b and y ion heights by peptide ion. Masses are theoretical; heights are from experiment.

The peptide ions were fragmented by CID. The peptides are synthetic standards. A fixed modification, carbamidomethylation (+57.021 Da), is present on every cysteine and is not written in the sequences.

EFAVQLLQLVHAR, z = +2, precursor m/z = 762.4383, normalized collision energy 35
246.1561 / 0.112 y(2)
277.1183 / 0.050 b(2)
348.1554 / 0.125 b(3)
383.2150 / 0.675 y(3)
418.7587 / 0.062 y(7)^2
447.2238 / 0.062 b(4)
475.3007 / 0.025 y(8)^2
482.2834 / 0.500 y(4)
539.3300 / 0.112 y(9)^2
575.2824 / 0.088 b(5)
588.8642 / 0.363 y(10)^2
595.3674 / 0.475 y(5)
624.3828 / 0.325 y(11)^2
675.3824 / 0.025 b(12)^2
688.3665 / 0.238 b(6)
697.9170 / 0.125 y(12)^2
723.4260 / 1.000 y(6)
801.4505 / 0.188 b(7)
836.5101 / 0.850 y(7)
929.5091 / 0.112 b(8)
949.5942 / 0.638 y(8)
1042.5931 / 0.238 b(9)
1077.6527 / 0.837 y(9)
1141.6616 / 0.213 b(10)
1176.7212 / 0.125 y(10)
1247.7583 / 0.112 y(11)
1278.7205 / 0.188 b(11)
1349.7576 / 0.112 b(12)

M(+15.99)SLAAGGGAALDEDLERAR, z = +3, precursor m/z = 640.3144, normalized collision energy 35
235.0747 / 0.050 b(2)
348.1588 / 0.100 b(3)
419.1959 / 0.040 b(4)
444.7303 / 0.020 y(7)^2
490.2330 / 0.030 b(5)
547.2545 / 0.010 b(6)
558.7858 / 0.010 y(9)^2
594.3044 / 0.030 y(10)^2
604.2759 / 0.020 b(7)
629.8229 / 0.020 y(11)^2
658.3337 / 0.020 y(12)^2
686.8444 / 0.090 y(13)^2
715.3552 / 0.570 y(14)^2
750.8737 / 0.660 y(15)^2
786.3923 / 1.000 y(16)^2
842.9343 / 0.300 y(17)^2
886.4503 / 0.070 y(18)^2
888.4534 / 0.010 y(7)

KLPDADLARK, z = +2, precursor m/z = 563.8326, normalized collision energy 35
242.1863 / 0.120 b(2)
337.2032 / 0.020 y(6)^2
374.2510 / 0.010 y(3)
394.7167 / 0.020 y(7)^2
443.2431 / 1.000 y(8)^2
454.2660 / 0.090 b(4)
487.3351 / 0.150 y(4)
490.7798 / 0.120 b(9)^2
499.7851 / 0.610 y(9)^2
525.3031 / 0.020 b(5)
602.3621 / 0.040 y(5)
640.3301 / 0.080 b(6)
673.3992 / 0.180 y(6)
788.4261 / 0.040 y(7)
885.4789 / 0.900 y(8)
980.5524 / 0.020 b(9)
998.5629 / 0.080 y(9)

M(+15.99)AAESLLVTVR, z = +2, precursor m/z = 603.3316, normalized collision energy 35
175.1190 / 0.040 y(1)
219.0798 / 0.320 b(2)
274.1874 / 0.140 y(2)
290.1169 / 0.230 b(3)
375.2350 / 1.000 y(3)
419.1595 / 0.310 b(4)
474.3035 / 0.690 y(4)
506.1915 / 0.110 b(5)
529.8138 / 0.020 y(10)^2
587.3875 / 0.580 y(5)
619.2756 / 0.130 b(6)
700.4716 / 0.300 y(6)
732.3597 / 0.310 b(7)
787.5036 / 0.720 y(7)
831.4280 / 0.360 b(8)
916.5462 / 0.840 y(8)
932.4758 / 0.080 b(9)
987.5833 / 0.530 y(9)
1031.5442 / 0.020 b(10)
1058.6205 / 0.030 y(10)